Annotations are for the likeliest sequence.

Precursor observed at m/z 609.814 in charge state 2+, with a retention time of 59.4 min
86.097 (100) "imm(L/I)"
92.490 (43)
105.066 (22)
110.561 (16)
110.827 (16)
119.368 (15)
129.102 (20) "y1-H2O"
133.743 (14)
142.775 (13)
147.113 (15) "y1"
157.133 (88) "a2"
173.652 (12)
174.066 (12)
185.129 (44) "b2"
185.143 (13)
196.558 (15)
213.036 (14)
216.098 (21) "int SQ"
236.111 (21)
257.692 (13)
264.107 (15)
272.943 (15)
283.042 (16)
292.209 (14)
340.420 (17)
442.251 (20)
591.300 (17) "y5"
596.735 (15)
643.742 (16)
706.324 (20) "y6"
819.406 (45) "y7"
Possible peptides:
  ALSQLDDTLDK (almost certain, 99%)
Modifications: none; Monoisotopic mass: 1217.6139 Da; Matched intensity: 50%; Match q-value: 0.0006; Protein: glutathione transferase (gstt2, A0A671U2N9); Location: 260-270; Observed mass: 1217.613 Da

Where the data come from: Origin (species): Sparus aurata. Experimental condition: material: liver; trial: overcrowding; time: 54 days. The peptides result from digestion with trypsin. Instrument | Q Exactive.